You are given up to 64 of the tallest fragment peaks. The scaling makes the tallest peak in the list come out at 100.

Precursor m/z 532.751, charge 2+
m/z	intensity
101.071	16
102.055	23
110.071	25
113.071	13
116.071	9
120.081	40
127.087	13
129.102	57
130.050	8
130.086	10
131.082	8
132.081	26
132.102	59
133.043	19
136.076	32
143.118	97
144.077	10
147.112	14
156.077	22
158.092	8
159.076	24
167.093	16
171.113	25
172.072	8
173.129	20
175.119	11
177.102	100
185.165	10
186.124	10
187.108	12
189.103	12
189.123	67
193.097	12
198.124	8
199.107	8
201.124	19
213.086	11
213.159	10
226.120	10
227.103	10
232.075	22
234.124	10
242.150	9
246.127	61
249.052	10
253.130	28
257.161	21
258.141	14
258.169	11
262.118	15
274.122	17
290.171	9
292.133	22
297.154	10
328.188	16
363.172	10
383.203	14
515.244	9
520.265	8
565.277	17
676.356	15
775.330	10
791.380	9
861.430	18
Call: C[+57.0215]IKDEETGL
Confidence: highly likely
PTMs: carbamidomethylation on C1; Matched intensity: 23%; Measured neutral mass: 1063.487 Da; Peptide ends: one end was not made by the enzyme; Order taken from the database: C1-I2, K3-E6
Assigned peaks: {"189.123": "y2", "246.127": "a2", "132.102": "y1", "171.113": "y2-H2O", "102.055": "Imm-E", "133.043": "a1", "274.122": "b2", "775.330": "b6", "791.380": "y7", "290.171": "y3"}

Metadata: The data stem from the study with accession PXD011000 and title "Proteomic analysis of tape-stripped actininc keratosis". In terms of species, the sample is from Homo sapiens. Sample details: material: skin stratum corneum (tape strip); clinical group: actinic keratosis lesion. Proteins were digested with trypsin. Instrument = Q Exactive; fragmentation = HCD.